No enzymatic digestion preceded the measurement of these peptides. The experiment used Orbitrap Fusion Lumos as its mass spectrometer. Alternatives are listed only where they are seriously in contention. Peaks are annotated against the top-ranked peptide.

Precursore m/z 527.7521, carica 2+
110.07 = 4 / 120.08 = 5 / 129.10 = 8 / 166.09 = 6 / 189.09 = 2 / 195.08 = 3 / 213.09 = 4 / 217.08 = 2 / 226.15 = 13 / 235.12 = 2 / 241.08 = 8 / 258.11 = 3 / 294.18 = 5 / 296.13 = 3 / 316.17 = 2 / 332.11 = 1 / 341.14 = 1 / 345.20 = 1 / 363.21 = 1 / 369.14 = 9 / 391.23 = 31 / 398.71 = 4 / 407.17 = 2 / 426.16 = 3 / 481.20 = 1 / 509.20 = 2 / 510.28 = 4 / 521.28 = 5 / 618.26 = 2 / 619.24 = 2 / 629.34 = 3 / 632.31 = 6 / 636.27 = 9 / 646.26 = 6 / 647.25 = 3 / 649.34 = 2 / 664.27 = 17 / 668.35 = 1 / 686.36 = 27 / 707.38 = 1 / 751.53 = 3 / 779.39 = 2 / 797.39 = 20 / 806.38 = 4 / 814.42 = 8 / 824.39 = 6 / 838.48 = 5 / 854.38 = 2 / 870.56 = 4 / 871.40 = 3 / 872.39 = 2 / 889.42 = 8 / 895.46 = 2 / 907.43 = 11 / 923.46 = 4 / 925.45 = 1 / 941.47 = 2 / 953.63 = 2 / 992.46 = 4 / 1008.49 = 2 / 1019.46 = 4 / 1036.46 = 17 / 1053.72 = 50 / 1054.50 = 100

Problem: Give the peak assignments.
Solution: immonium H (110.07); immonium F (120.08); y1 (166.09); a2 (213.09); b2 (241.08); y2 (294.18); GTH internal (296.13); a3 (341.14); HPK internal (363.21); b3 (369.14); y3 (391.23); y7-H2O^2+ (398.71); b4 (426.16); b5-H2O (509.20); y4-H2O (510.28); y5 (629.34); a6 (636.27); b6-H2O (646.26); b6 (664.27); y6-H2O (668.35); y6 (686.36); y7-NH3 (797.39); y7 (814.42); b8-H2O (871.40); b8-NH3 (872.39); b8 (889.42); y8-H2O (925.45); precursor (1054.50)

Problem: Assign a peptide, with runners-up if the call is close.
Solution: {"(pyro)-QEQGTHPKF": "99%"}

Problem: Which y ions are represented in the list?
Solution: y1, y2, y3, y5, y6 and y7.

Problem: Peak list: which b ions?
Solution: b2, b3, b4, b6 and b8.

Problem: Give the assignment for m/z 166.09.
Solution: At m/z 166.09: y1, corresponding to the last residue (F), charge 1+.

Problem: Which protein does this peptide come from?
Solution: Myosin-9 (MYH9, P35579), residues 548 to 556.